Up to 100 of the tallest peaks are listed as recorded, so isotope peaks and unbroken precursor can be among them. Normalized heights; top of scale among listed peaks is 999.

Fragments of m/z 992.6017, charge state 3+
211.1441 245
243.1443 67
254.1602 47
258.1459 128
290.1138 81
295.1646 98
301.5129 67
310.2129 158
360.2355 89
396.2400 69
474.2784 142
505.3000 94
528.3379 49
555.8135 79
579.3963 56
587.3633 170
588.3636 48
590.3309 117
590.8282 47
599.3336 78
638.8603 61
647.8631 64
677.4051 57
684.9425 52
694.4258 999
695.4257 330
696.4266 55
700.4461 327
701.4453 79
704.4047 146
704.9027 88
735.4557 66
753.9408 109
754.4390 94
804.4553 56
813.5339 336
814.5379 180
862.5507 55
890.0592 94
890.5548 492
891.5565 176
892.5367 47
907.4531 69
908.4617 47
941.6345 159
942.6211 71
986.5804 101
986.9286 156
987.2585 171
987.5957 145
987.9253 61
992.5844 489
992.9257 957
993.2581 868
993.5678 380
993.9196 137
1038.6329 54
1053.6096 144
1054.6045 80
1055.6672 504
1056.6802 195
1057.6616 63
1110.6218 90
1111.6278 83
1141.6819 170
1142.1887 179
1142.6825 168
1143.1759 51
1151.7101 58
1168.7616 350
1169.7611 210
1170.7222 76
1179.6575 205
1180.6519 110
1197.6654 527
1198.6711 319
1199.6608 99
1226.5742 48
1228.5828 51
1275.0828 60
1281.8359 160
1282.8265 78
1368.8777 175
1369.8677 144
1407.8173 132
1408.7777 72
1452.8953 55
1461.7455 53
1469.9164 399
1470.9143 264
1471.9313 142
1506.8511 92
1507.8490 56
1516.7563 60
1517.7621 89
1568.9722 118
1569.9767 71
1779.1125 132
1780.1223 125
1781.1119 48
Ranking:
1. RPVIIDPVYGSPLVTSLINKILLNGKR (99%)
PTMs: none | Molecular formula: C137H235N37O36 | Calculated monoisotopic mass: 2974.7695 Da | Error: +4.6 ppm | Bonds covered: 21 of 26 | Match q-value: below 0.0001
Peak annotations: 211.14 [int(PL)]; 243.14 [int(NK)]; 254.16 [b2]; 310.21 [int(PVI)]; 360.24 [y3]; 396.24 [b7(2+)]; 474.28 [y4]; 528.34 [y9(2+)]; 555.81 [b10(2+)]; 579.40 [b5]; 587.36 [y5]; 588.36 [y5 13C]; 590.33 [b11-H2O(2+)]; 590.83 [b11-H2O(2+) 13C]; 599.33 [b11(2+)]; 638.86 [b12-H2O(2+)]; 647.86 [b12(2+)]; 677.41 [b6-NH3]; 684.94 [y12(2+)]; 694.43 [b6]; 695.43 [b6 13C]; 696.43 [b6 13C2]; 700.45 [y6]; 701.45 [y6 13C]; 704.40 [b13(2+)]; 704.90 [b13(2+) 13C]; 735.46 [y13(2+)]; 753.94 [b14(2+)]; 754.44 [b14(2+) 13C]; 804.46 [b15(2+)]; 813.53 [y7]; 814.54 [y7 13C]; 862.55 [a8]; 890.06 [y16(2+)]; 890.55 [b8]; 891.56 [b8 13C]; 941.63 [y8]; 986.58 [prec-H2O(3+)]; 986.93 [prec-NH3(3+)]; 987.26 [prec-NH3(3+) 13C]; 987.60 [prec-NH3(3+) 13C2]; 987.93 [prec-NH3(3+) 13C3]; 1038.63 [y9-NH3]; 1053.61 [b9]; 1054.60 [b9 13C]; 1055.67 [y9]; 1110.62 [b10]; 1111.63 [b10 13C]; 1141.68 [y21(2+)]; 1142.19 [y21(2+) 13C]; 1142.68 [y21(2+) 13C2]; 1143.18 [y21(2+) 13C3]; 1151.71 [y10-NH3]; 1168.76 [y10]; 1169.76 [y10 13C]; 1179.66 [b11-H2O]; 1180.65 [b11-H2O 13C]; 1197.67 [b11]; 1198.67 [b11 13C]; 1281.84 [y11]; 1368.88 [y12]; 1407.82 [b13]; 1452.90 [y13-NH3]; 1469.92 [y13]; 1470.91 [y13 13C]; 1506.85 [b14]; 1507.85 [b14 13C]; 1568.97 [y14]; 1569.98 [y14 13C]; 1779.11 [y16]; 1780.12 [y16 13C]; 1781.11 [y16 13C2]

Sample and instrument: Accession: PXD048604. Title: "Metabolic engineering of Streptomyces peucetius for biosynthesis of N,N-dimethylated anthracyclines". The sample comes from Streptomyces peucetius subsp. caesius. The industrial Streptomyces peucetius strain G001 was engineered with aclarubicin and rhodomycin pathway genes and a dnrS deletion to produce N,N-dimethylated anthracyclines. Label-free quantitative proteomics of the engineered strain MAG304, grown in E1 medium and harvested after 2, 3 or 4 days, was used to check whether the P450 DoxA is abundant enough. Digestion of the proteins employed trypsin. Spectra were acquired by HCD fragmentation; the instrument was Q Exactive HF.